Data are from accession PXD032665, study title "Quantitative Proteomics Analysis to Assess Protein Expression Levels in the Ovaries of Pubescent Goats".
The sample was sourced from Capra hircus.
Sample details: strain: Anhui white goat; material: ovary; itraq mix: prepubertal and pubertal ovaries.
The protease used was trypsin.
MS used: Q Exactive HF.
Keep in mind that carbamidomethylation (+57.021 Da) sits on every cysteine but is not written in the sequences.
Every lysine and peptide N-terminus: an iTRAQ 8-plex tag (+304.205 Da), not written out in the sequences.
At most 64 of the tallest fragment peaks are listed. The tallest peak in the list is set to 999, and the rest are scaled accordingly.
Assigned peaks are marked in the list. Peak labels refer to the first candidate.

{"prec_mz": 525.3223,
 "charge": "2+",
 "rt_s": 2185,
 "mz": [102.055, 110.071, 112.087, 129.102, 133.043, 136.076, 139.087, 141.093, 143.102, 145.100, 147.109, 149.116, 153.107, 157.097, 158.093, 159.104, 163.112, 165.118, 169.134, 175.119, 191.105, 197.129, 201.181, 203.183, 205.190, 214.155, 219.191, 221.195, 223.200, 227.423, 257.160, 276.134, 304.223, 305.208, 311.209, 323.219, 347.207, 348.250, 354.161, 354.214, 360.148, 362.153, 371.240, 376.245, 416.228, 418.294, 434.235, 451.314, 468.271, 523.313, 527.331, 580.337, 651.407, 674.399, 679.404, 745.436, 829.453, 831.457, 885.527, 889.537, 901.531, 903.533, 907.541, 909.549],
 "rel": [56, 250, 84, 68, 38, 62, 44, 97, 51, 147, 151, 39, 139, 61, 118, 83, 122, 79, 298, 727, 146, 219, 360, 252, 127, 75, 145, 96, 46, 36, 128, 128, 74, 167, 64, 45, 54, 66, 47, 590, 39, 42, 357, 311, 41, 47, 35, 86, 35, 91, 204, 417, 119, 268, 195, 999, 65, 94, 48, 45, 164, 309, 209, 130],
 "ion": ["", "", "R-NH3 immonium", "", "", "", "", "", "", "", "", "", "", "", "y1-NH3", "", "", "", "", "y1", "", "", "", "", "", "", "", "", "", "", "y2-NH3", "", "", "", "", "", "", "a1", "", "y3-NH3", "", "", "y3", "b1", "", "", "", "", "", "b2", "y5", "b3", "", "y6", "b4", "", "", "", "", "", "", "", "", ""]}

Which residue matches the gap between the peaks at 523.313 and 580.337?
Spacing 57.024 -> glycine (G), residue mass 57.021.

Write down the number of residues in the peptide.
7 residues in total.

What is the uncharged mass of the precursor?
Take the m/z, subtract 1.00728, multiply what remains by 2, and you get 1048.630 Da.

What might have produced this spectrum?
AFGVPVR - high

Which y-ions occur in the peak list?
y1, y3, y5 and y6.